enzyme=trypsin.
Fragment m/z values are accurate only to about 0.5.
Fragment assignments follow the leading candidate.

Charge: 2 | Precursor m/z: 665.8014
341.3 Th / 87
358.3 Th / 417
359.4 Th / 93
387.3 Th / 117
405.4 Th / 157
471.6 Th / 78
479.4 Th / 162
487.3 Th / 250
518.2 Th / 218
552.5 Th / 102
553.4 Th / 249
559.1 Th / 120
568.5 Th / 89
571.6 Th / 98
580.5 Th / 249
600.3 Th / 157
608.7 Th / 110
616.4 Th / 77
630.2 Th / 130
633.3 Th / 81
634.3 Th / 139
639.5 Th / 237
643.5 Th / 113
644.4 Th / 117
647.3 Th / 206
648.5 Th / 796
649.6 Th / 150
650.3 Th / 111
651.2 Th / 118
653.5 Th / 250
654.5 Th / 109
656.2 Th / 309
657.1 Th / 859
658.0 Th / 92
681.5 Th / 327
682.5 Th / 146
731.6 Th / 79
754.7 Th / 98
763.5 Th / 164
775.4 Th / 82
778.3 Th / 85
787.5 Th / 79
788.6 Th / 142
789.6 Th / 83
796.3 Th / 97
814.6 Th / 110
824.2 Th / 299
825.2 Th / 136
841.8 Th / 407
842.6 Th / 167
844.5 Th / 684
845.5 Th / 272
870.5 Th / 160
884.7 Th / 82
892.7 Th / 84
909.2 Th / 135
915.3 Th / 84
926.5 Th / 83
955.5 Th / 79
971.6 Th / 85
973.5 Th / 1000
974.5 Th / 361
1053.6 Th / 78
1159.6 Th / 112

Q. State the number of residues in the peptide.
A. It contains 10 residues.

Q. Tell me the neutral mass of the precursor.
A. Applying (m/z − 1.00728) × 2 yields 1329.588 Da.

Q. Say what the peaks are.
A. y3 405.4; y4 518.2; y5 681.5; y6 844.5; y7 973.5; y8 1159.6; y8²⁺ 580.5; b3 358.3; b4 487.3; b7 926.5; y3-H2O 387.3; y7-H2O 955.5; b5-NH3 633.3; b3-NH3 or y5²⁺ 341.3; parent-H2O²⁺ 657.1; b3 iso1 359.4; y5 iso1 682.5; y6 iso1 845.5; y7 iso1 974.5

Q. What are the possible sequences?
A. NGWEYYLEEK, secure

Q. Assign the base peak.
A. The peak at m/z 973.5 is y7: the last 7 residues (EYYLEEK), charge 1+.

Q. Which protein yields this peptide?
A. NADH dehydrogenase [ubiquinone] iron-sulfur protein 4, mitochondrial (A0A8W8HMD1), residues 140 to 149 (other genes whose proteins hold it: 2).

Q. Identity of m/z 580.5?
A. The m/z 580.5 peak is y8²⁺, meaning the last 8 residues (WEYYLEEK), charge 2+.

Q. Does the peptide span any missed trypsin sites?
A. No site was missed.